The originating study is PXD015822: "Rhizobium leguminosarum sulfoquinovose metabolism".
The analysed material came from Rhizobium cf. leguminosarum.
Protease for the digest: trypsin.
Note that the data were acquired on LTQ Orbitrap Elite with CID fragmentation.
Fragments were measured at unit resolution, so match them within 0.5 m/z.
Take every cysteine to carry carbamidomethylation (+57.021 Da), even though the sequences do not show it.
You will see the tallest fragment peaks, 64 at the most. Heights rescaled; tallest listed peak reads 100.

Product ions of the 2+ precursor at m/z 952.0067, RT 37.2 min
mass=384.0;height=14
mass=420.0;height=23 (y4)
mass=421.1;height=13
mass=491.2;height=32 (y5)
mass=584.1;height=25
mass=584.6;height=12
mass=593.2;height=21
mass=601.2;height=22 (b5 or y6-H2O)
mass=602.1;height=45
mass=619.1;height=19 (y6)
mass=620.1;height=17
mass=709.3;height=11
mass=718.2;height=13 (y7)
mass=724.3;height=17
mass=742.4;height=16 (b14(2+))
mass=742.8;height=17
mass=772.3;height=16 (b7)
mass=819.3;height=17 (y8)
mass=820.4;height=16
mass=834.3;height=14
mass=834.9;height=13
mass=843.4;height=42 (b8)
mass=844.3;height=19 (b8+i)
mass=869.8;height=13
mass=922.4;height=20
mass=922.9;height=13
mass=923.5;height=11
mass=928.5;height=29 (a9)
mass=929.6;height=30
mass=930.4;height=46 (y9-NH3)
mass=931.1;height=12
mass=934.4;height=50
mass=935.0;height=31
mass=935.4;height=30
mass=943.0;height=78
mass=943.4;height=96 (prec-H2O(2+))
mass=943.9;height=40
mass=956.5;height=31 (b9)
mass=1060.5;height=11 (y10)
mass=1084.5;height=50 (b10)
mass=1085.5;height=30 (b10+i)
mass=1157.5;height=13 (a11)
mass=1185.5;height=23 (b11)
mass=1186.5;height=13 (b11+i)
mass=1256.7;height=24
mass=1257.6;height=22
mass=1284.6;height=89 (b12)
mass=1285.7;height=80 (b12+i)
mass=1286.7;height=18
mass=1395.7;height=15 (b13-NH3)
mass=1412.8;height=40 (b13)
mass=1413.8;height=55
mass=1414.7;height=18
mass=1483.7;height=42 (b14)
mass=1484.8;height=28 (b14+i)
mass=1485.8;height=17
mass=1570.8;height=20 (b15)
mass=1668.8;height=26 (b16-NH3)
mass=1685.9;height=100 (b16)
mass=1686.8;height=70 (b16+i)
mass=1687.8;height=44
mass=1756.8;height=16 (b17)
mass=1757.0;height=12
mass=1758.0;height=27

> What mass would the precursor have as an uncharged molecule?
Using (m/z − 1.00728) × 2, the mass is 1901.999 Da.

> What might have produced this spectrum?
RPIYAGNAIQTVQASDAK
Est. probability: 99%
Close rivals: none found

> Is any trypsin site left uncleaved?
No missed cleavages.

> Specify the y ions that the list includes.
y4, y5, y6, y7, y8 and y10.

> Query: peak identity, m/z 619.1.
m/z 619.1 is identified as y6, representing the last 6 residues (QASDAK), charge 1+.